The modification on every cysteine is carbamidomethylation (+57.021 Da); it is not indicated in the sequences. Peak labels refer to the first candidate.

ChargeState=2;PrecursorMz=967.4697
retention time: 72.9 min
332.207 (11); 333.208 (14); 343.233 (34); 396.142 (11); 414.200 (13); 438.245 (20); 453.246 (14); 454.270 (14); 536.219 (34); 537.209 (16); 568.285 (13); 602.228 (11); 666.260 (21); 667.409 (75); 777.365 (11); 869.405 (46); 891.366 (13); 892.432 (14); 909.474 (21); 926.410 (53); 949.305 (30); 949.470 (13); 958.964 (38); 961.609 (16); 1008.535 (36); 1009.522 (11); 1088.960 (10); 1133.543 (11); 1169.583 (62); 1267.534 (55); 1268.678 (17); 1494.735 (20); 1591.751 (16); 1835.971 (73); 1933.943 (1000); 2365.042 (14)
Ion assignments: y3 at 343.233, y4-NH3 at 454.270, b5-H3PO4 at 568.285, b5 at 666.260, y6 at 667.409, b7 at 926.410, prec-NH3²⁺ at 958.964, y9 at 1008.535, b10 at 1267.534, y11 at 1268.678, prec at 1933.943
Leading candidate: RNS(ph)IDFLPEDPVQPVK
Confidence in the match: 90%
Mods: phosphorylation on S3
Chemical formula: C83H133N22O29P
Calculated mass: 1932.9346 Da
Bond coverage: 4 of 15
Neutral mass: 1932.925 Da
Order not shown by the fragments: R1-D5, F6-L7, P8-D10, P11-Q13, P14-K16

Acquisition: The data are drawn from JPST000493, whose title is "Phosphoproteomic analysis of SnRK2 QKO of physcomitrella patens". The sample: organism: Physcomitrella patens. The peptides result from digestion with trypsin. Note that the instrument was TripleTOF 5600.